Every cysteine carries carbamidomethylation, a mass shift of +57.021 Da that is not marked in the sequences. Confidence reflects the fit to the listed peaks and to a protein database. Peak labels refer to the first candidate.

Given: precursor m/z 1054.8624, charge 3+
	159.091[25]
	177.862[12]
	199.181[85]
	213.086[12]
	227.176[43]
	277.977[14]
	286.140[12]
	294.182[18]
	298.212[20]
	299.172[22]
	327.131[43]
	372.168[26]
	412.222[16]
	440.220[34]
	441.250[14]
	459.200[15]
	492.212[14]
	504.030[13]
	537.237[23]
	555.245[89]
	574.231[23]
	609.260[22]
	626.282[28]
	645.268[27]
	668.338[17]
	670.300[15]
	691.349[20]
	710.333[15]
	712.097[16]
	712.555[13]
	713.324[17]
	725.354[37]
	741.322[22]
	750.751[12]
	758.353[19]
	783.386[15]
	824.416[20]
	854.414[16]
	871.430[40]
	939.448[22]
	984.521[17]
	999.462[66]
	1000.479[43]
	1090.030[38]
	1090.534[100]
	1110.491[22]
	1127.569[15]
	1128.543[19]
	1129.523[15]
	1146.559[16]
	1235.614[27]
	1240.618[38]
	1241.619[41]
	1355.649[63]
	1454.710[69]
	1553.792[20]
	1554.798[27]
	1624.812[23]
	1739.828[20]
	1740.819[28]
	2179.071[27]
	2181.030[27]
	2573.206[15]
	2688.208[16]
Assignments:
159.09 immonium W
199.18 a2
213.09 int PD
227.18 b2
286.14 int DAV
294.18 y2
298.21 b3
299.17 int NAI
327.13 int PDN
372.17 int WNA
441.25 y3
459.20 int SWNA
555.25 int PDNLD
626.28 int PDNLDA
668.34 b6-H2O
691.35 y5
854.41 b8-NH3
871.43 b8
984.52 b9
999.46 y9
1090.03 y20++
1110.49 y10-NH3
1146.56 y21++
1240.62 y11
1241.62 y11 isotope
1355.65 y12
1454.71 y13
1553.79 y14
1554.80 y14 isotope
1624.81 y15
1739.83 y16
1740.82 y16 isotope
2179.07 y20
ID: LIADSWNAIPDNLDAVVDLQGGGHSYFFK (99%)
Precursor mass error: +6.2 ppm | Intensity explained: 60% | Protein's organism: Mus musculus | Stretches of unproven order: D4-A8, P10-L13, L19-Q20, G21-H24, S25-Y26, F28-K29

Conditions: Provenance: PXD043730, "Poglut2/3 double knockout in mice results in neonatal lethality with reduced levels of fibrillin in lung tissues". In terms of species, the sample is from Mus musculus. The proteins had been digested by trypsin. Fragmentation: HCD; instrument: Q Exactive.